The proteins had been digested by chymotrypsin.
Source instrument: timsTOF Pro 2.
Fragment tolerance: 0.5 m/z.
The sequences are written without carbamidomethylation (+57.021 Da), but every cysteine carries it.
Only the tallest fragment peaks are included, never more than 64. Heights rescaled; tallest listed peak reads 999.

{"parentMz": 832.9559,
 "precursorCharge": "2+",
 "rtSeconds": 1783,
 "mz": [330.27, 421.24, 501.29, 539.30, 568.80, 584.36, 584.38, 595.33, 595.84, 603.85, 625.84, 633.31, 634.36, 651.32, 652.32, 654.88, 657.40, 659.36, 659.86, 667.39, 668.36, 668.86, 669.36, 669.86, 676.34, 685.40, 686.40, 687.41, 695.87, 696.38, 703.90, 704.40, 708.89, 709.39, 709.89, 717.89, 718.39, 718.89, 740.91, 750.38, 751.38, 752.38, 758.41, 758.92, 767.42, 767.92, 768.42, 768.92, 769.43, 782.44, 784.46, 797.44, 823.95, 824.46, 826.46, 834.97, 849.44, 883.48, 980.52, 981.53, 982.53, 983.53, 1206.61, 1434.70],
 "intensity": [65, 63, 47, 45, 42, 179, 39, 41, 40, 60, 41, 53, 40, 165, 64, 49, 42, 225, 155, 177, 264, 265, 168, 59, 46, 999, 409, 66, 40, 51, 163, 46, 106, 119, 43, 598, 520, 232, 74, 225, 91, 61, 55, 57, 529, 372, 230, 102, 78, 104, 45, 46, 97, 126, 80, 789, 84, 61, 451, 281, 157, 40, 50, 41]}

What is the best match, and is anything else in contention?
ALGKDVTPPPETEVVL
ID confidence: near certain
Could also be: none close

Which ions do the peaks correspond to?
330.27,y3+
883.48,y8+
980.52,y9+
740.91,y14++
797.44,y15++
584.36,b6+
685.40,b7+
782.44,b8+
1206.61,b12+
1434.70,b14+
717.89,b14++
767.42,b15++
667.39,b7-H2O+
668.36,b7-NH3+
657.40,a7+
823.95,parent-H2O++
686.40,b7+ 13C
981.53,y9+ 13C

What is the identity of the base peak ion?
It is b7+ at m/z 685.40: the first 7 residues (ALGKDVT), charge 1+.

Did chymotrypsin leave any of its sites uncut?
1 in total, after L2.